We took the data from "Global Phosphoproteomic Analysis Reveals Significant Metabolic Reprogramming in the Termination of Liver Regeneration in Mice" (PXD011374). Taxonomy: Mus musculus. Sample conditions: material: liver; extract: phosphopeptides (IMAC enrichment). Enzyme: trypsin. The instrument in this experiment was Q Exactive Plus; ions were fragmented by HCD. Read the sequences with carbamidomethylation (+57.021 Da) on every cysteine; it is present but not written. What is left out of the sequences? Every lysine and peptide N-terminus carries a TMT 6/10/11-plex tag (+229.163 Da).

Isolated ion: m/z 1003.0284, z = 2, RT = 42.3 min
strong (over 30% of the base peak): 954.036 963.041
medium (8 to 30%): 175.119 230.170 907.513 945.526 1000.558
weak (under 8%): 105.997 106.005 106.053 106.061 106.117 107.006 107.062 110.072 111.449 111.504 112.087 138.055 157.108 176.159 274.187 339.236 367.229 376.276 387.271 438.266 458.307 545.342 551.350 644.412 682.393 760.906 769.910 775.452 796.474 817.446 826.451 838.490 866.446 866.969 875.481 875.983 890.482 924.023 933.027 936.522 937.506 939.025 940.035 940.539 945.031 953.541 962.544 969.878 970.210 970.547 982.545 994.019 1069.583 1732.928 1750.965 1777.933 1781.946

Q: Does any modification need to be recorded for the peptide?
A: Yes. Modification entry: phosphorylation on S6.

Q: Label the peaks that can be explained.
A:
175.119 y1
274.187 y2
387.271 y3
458.307 y4
545.342 y5
644.412 y6
775.452 y7
1000.558 y9
367.229 b1
438.266 b2
551.350 b3
682.393 b4
838.490 b5
157.108 y1-H2O
982.545 y9-H2O
1069.583 y10-H3PO4
907.513 b6-H3PO4
760.906 b12-H3PO4++
817.446 b13-H3PO4++
339.236 a1
954.036 precursor-H3PO4++
994.019 precursor-H2O++
110.072 immonium H
112.087 immonium R-NH3
230.170 cleaved tag

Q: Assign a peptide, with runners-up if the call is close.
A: HAIMRS[Phospho]PQMVSAIVR
Confidence in the match: 99%

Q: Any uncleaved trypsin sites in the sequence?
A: Missed cleavages: 1; C-terminal to R5.

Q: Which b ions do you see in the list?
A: b1, b2, b3, b4 and b5.